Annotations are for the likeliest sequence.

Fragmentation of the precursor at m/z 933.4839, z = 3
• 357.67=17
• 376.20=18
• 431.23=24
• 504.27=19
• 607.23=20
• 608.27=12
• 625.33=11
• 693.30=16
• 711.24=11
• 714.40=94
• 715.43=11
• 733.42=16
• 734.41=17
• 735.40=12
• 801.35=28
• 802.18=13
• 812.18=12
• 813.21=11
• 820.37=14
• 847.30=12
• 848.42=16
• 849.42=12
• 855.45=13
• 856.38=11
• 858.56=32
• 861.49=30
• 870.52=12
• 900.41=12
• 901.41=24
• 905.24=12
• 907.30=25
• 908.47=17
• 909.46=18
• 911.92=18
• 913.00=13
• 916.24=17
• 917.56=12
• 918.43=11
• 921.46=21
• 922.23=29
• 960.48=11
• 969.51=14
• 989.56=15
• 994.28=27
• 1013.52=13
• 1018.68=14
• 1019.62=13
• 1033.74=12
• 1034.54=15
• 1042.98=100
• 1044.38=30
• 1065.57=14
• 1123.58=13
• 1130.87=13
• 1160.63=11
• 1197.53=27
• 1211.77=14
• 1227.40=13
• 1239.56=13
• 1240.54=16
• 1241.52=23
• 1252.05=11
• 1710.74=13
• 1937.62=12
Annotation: {"376.20": "y1 +K(+229.16)", "504.27": "y2 +Q", "714.40": "y4 +PI", "357.67": "y4++", "861.49": "y5 +F", "431.23": "y5++", "989.56": "y6 +Q", "801.35": "y12++", "858.56": "y13++ +N", "909.46": "y14++ +T", "994.28": "y16++ +LG", "1044.38": "y17++ +T", "711.24": "b7", "812.18": "b8 +T", "1197.53": "b12", "905.24": "b18++", "969.51": "b19++ +Q", "1042.98": "b20++ +F", "693.30": "b7-H2O", "907.30": "b9-H2O", "960.48": "b19-H2O++", "715.43": "y4 iso1", "908.47": "b9-H2O iso1"}
Rank 1: NTPSPDVTLGTNPGTEDIQFPIQK(+229.16)
Confidence: probable, 90%
PTMs: a TMT 6/10/11-plex tag on K24
Formula: C120[13C]4H197N30[15N]O42
Precursor mass error: -1.4 ppm
Cleavages seen: 10 of 23
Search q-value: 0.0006
Protein's organism: Homo sapiens
Measured neutral mass: 2797.430 Da
Order taken from the database: N1-V7, L9-G10, P13-I18, P21-I22

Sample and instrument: Material from Homo sapiens was analysed. For digestion, trypsin was used. The fragmentation method was CID, and the measurements were made on Orbitrap Fusion. Fragments were measured at unit resolution, so match them within 0.5 m/z.